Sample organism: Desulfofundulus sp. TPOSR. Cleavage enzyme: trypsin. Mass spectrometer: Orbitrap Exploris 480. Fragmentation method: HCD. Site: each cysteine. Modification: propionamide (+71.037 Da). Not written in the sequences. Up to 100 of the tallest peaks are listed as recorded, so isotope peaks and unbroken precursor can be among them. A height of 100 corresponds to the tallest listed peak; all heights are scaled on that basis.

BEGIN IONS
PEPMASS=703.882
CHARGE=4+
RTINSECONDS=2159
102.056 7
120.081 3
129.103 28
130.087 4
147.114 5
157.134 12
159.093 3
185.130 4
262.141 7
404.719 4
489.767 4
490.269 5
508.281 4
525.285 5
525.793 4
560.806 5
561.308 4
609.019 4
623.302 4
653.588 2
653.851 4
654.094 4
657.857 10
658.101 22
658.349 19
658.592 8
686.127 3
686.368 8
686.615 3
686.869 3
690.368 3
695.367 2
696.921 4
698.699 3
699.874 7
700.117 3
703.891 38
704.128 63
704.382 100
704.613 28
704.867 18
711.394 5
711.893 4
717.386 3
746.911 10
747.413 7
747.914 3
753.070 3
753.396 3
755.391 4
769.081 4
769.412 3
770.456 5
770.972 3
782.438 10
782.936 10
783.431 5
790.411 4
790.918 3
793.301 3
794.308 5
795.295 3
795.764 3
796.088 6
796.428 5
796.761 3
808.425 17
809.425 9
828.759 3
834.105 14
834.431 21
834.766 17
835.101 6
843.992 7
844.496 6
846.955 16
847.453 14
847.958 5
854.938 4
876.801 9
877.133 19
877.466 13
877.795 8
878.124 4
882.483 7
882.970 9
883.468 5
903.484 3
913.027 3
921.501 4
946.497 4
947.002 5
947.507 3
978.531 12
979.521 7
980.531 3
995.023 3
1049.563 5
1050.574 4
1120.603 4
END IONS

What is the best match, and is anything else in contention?
ALKDQLRPQLEEAAEAAGLGKDFVDK
Posterior probability: 99%
Alternative assignments: none in contention

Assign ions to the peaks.
imm(E)	102.056
imm(F)	120.081
y1-H2O	129.103
y1-NH3	130.087
y1	147.114
a2	157.134
b2	185.130
y2	262.141
y7²⁺	404.719
y9²⁺	489.767
y4-H2O	490.269
y4	508.281
y10²⁺	525.285
y11²⁺	560.806
y11²⁺ 13C	561.308
y5	623.302
b12²⁺	711.394
b12²⁺ 13C	711.893
b13²⁺	746.911
b13²⁺ 13C	747.413
b13²⁺ 13C2	747.914
y21³⁺	753.070
b22³⁺	769.081
b22³⁺ 13C	769.412
b14²⁺	782.438
b14²⁺ 13C	782.936
b14²⁺ 13C2	783.431
y7-H2O	790.411
y22³⁺	795.764
y7	808.425
y7 13C	809.425
y23³⁺	834.105
b15²⁺	846.955
b15²⁺ 13C	847.453
b15²⁺ 13C2	847.958
y24³⁺	876.801
y24³⁺ 13C	877.133
y24³⁺ 13C2	877.466
y24³⁺ 13C3	877.795
b16²⁺	882.483
y8-H2O	903.484
y8	921.501
b18²⁺	946.497
b18²⁺ 13C	947.002
b18²⁺ 13C2	947.507
y9	978.531
y10	1049.563
y10 13C	1050.574
y11	1120.603

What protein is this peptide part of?
CO-methylating acetyl-CoA synthase (SAMN02745219_00980, A0A1M6DN89, Desulfofundulus thermosubterraneus), residues 676 to 701; number of other genes with the same peptide: 1.

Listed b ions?
b2, b12, b13, b14, b15, b16, b18 and b22.